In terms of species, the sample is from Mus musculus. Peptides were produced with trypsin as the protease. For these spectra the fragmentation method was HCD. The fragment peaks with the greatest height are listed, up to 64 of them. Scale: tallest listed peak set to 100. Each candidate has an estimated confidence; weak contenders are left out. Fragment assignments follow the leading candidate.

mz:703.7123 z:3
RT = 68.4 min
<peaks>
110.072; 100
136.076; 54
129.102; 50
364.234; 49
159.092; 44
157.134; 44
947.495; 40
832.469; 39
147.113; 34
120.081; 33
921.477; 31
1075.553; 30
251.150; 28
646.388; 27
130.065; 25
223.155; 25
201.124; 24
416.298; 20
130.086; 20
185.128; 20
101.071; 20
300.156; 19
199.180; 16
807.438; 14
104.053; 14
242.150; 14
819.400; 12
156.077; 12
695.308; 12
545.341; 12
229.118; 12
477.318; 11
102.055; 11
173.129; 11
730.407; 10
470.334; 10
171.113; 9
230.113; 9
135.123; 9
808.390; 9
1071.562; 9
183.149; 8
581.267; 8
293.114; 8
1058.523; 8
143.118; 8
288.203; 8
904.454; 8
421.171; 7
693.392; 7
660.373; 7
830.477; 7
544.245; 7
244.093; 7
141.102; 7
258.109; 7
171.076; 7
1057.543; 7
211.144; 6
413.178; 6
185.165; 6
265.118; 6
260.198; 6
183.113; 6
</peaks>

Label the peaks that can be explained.
147.113 [y1]; 416.298 [y3]; 545.341 [y4]; 646.388 [y5]; 832.469 [y6]; 947.495 [y7]; 1075.553 [y8]; 364.234 [b3]; 477.318 [b4]; 693.392 [b6]; 807.438 [b7]; 921.477 [b8]; 129.102 [y1-H2O]; 130.086 [y1-NH3]; 1057.543 [y8-H2O]; 1058.523 [y8-NH3]; 808.390 [y13-NH3++]; 904.454 [b8-NH3]; 199.180 [a2]; 223.155 [int LH-CO]; 242.150 [int LQ]; 244.093 [int QD]; 251.150 [int LH]; 101.071 [Q immonium]; 102.055 [E immonium]; 110.072 [H immonium]; 159.092 [W immonium]

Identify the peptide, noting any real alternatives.
* LLHITDNNLQDWTEIRK (prob. 0.90)

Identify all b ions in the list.
b3, b4, b6, b7 and b8.

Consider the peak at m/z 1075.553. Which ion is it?
The peak at m/z 1075.553 is y8: the last 8 residues (QDWTEIRK), charge 1+.

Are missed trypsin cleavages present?
1 missed, following R16.